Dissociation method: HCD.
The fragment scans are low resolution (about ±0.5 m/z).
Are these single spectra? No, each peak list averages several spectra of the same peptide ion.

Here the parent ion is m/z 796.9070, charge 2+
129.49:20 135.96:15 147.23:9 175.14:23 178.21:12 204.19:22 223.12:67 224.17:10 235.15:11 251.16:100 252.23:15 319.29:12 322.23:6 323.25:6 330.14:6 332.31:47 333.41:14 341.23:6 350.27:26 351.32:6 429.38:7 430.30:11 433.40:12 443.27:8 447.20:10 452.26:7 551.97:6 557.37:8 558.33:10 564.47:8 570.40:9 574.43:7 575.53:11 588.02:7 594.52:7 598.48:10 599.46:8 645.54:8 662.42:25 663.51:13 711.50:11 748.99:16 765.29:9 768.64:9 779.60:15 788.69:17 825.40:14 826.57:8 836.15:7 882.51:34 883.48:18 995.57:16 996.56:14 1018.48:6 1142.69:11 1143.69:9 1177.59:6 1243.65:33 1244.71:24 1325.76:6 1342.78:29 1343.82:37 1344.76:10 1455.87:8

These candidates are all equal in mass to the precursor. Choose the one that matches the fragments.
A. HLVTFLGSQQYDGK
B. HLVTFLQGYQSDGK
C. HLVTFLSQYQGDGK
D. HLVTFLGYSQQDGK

Choice D, HLVTFLGYSQQDGK.

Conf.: almost certain, 99%
Peak assignments:
- b2, 251.16
- a2, 223.12
- b3-H2O, 332.31
- y8, 882.51
- y11, 1243.65
- y12, 1342.78
- b3, 350.27
- y6, 662.42
- y11 M+1, 1244.71
- y2, 204.19
- y8 M+1, 883.48
- y9, 995.57
- y7, 825.40
- y6 M+1, 663.51
- y3, 319.29
- b6, 711.50
- y4-NH3, 430.30
- y10, 1142.69
- y5-NH3, 558.33
- y4, 447.20
- b5, 598.48
- y1, 147.23
- y10 M+1, 1143.69
- a5, 570.40
- y13, 1455.87
- y5-H2O, 557.37
- y7 M+1, 826.57
- y4-H2O, 429.38
- a3, 322.23
- y12-NH3, 1325.76
- b3 M+1, 351.32
- b9, 1018.48